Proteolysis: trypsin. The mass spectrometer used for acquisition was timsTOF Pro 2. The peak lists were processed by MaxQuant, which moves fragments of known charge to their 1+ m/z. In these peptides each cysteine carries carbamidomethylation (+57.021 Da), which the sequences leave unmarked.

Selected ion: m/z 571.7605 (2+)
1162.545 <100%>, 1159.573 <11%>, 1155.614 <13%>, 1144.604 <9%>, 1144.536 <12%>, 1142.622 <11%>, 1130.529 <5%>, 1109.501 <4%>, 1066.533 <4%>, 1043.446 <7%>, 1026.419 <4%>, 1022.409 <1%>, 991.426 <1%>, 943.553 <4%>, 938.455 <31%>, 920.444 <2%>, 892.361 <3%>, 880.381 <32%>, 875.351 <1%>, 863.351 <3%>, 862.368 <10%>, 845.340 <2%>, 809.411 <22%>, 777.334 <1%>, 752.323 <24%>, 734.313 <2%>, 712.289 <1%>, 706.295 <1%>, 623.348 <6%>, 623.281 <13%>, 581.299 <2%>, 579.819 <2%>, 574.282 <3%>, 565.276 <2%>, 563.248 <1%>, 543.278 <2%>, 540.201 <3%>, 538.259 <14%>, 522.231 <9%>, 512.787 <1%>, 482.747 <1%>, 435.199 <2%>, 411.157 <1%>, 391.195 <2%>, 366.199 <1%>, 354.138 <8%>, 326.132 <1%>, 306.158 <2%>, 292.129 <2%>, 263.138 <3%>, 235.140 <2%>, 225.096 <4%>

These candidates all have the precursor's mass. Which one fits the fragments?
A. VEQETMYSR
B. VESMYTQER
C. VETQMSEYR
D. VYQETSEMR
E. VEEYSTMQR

Option D.

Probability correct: 99%
Peak identities:
mz,ion
880.38,y7
752.32,y6
623.28,y5
862.37,y7-H2O
522.23,y4
1043.45,y8
1026.42,y8-NH3
863.35,y7-NH3
263.14,b2
734.31,y6-H2O
391.20,b3
435.20,y3
235.14,a2
306.16,y2
563.25,precursor-NH3++